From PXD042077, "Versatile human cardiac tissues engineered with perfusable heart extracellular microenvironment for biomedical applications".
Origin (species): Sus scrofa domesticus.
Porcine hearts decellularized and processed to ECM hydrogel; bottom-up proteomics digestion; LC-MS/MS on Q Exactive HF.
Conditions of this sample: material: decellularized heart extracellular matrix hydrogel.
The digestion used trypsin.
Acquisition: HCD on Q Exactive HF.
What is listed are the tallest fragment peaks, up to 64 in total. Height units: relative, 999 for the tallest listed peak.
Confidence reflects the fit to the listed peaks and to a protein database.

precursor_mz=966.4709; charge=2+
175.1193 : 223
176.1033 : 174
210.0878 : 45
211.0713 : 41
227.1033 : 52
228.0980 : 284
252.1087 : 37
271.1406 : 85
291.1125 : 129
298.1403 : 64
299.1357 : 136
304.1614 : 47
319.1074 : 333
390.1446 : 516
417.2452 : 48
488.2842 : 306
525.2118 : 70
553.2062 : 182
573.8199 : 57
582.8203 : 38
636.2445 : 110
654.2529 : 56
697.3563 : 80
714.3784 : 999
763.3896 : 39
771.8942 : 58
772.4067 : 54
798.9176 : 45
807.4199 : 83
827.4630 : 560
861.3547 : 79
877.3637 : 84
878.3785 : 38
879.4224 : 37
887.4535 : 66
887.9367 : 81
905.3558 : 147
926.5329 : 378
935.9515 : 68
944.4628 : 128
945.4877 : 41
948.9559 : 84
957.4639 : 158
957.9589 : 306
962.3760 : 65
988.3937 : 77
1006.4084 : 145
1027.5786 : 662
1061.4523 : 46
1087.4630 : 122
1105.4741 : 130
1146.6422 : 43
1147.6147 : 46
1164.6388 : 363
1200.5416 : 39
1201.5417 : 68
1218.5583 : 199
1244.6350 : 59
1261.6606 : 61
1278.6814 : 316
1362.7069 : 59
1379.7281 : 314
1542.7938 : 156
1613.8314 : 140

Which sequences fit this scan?
1. [+57.0215]-TC[+57.0215]AYTNHTVLPEALER (0.85)

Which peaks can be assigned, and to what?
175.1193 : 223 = y1
176.1033 : 174 = ?
210.0878 : 45 = ?
211.0713 : 41 = ?
227.1033 : 52 = internal PE
228.0980 : 284 = ?
252.1087 : 37 = internal NH
271.1406 : 85 = ?
291.1125 : 129 = a2
298.1403 : 64 = internal PEA
299.1357 : 136 = ?
304.1614 : 47 = y2
319.1074 : 333 = b2
390.1446 : 516 = b3
417.2452 : 48 = y3
488.2842 : 306 = y4
525.2118 : 70 = a4
553.2062 : 182 = b4
573.8199 : 57 = y10-H2O 2+
582.8203 : 38 = y10 2+
636.2445 : 110 = b5-H2O
654.2529 : 56 = b5
697.3563 : 80 = y6-NH3
714.3784 : 999 = y6
763.3896 : 39 = y13-NH3 2+
771.8942 : 58 = y13 2+
772.4067 : 54 = ?
798.9176 : 45 = ?
807.4199 : 83 = y14 2+
827.4630 : 560 = y7
861.3547 : 79 = ?
877.3637 : 84 = a7
878.3785 : 38 = ?
879.4224 : 37 = ?
887.4535 : 66 = ?
887.9367 : 81 = ?
905.3558 : 147 = b7
926.5329 : 378 = y8
935.9515 : 68 = ?
944.4628 : 128 = ?
945.4877 : 41 = ?
948.9559 : 84 = ?
957.4639 : 158 = precursor-H2O 2+
957.9589 : 306 = precursor-NH3 2+
962.3760 : 65 = ?
988.3937 : 77 = b8-H2O
1006.4084 : 145 = b8
1027.5786 : 662 = y9
1061.4523 : 46 = ?
1087.4630 : 122 = b9-H2O
1105.4741 : 130 = b9
1146.6422 : 43 = ?
1147.6147 : 46 = y10-NH3
1164.6388 : 363 = y10
1200.5416 : 39 = b10-H2O
1201.5417 : 68 = b10-NH3
1218.5583 : 199 = b10
1244.6350 : 59 = ?
1261.6606 : 61 = y11-NH3
1278.6814 : 316 = y11
1362.7069 : 59 = y12-NH3
1379.7281 : 314 = y12
1542.7938 : 156 = y13
1613.8314 : 140 = y14

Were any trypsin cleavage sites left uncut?
Zero missed sites.

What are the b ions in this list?
b2, b3, b4, b5, b7, b8, b9 and b10.

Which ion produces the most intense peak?
You are looking at y6 at m/z 714.3784, which corresponds to the last 6 residues (PEALER), charge 1+.